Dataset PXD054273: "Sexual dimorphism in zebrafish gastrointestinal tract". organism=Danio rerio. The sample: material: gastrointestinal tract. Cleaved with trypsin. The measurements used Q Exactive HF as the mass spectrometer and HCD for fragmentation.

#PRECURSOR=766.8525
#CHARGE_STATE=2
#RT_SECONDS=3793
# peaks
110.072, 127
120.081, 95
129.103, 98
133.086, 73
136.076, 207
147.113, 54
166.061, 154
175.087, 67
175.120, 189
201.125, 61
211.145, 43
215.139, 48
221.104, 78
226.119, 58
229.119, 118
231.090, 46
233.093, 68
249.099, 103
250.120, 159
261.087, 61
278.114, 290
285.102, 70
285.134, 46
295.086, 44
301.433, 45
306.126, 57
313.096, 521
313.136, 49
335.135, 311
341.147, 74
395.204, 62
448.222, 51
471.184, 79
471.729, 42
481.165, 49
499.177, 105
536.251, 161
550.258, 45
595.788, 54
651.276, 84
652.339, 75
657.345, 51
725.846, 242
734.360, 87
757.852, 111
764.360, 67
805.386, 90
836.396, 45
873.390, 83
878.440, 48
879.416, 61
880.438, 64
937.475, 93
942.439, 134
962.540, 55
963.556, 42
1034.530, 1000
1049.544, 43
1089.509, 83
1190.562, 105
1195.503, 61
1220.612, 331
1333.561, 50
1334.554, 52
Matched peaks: {"175.120": "y1 +R", "395.204": "y3 +YG", "652.339": "y6 +SAV", "937.475": "y9 +GDL", "1034.530": "y10 +P", "1220.612": "y11 +W", "166.061": "b1 +[Formyl]-H", "313.096": "b2 +M[Oxidation]", "499.177": "b3 +W", "249.099": "b2-CH4SO", "295.086": "b2-H2O", "481.165": "b3-H2O", "285.102": "a2", "471.184": "a3", "757.852": "p-H2O²⁺", "201.125": "internal-LS", "229.119": "internal-DL", "110.072": "H immonium", "136.076": "Y immonium"}
Peptide: [Formyl]-HM[Oxidation]WPGDLSAVYGR
Assignment confidence: 0.85
PTMs: formylation on the N-terminus and oxidation on M2
Formula: C68H97N19O20S
Error: +1.7 ppm
Matched intensity: 48%
Bonds covered: 7 of 12
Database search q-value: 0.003
Organism: Danio rerio
Precursor neutral mass: 1531.690 Da
Residues whose order the peaks leave open: G5-L7, S8-V10, Y11-G12